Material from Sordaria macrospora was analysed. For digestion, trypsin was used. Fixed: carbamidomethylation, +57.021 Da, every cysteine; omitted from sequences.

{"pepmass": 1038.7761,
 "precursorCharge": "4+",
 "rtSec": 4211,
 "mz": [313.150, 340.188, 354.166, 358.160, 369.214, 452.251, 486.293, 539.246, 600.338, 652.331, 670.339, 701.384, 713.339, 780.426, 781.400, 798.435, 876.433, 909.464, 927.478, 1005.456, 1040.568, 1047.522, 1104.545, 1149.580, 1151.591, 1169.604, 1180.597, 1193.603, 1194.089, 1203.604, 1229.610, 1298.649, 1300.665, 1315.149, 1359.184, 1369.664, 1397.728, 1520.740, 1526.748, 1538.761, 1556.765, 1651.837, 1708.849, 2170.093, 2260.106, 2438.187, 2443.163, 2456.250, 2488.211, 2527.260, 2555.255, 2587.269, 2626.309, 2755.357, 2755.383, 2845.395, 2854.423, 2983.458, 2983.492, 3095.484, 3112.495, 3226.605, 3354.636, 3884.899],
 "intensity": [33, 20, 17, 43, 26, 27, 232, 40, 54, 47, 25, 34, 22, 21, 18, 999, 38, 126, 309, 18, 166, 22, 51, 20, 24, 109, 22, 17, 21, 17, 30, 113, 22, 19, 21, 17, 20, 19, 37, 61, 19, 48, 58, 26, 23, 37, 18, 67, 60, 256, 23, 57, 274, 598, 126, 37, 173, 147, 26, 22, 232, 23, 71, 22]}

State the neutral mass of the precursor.
The m/z less the proton mass (1.00728), all multiplied by 4, is 4151.075 Da.

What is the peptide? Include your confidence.
APVTTAEYGDRYTLIGPLNHQSAAVEVEELEPTNPELK (99%)

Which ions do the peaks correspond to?
798.435 y7 | 2755.357 b26 | 927.478 y8 | 2626.309 b25 | 2527.260 b24 | 3112.495 b29 | 486.293 y4 | 2854.423 b27 | 1040.568 y9 | 909.464 y8-18 | 1298.649 y11 | 1169.604 y10 | 3354.636 b31 | 2456.250 b23 | 1538.761 b14 | 1708.849 b16 | 600.338 y5 | 1651.837 b15 | 652.331 b7-18 | 358.160 internal EVE | 539.246 internal PTNPE | 1526.748 y13 | 2438.187 b23-18 | 701.384 y6 | 313.150 internal PTN | 452.251 b5-18 | 369.214 b4 | 2983.492 b28 | 2170.093 b20 | 670.339 b7 | 1151.591 y10-18 | 713.339 b13^2+ | 3884.899 y35 | 3095.484 b29-17 | 780.426 y7-18 | 340.188 internal LEP | 1149.580 b21^2+ | 1397.728 y12 | 1520.740 b14-18 | 1556.765 b29^2+ | 781.400 y7-17 | 1005.456 b10 | 1369.664 b26-17^2+

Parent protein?
Glycogen [starch] synthase (SMACR_06646, A0A8S8ZZL8), residues 38 to 75.

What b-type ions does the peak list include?
b4, b7, b10, b13, b14, b15, b16, b20, b21, b23, b24, b25, b26, b27, b28, b29 and b31.

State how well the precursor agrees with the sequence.
The theoretical value, m/z 1038.7747, yields a relative error of +1.3 ppm.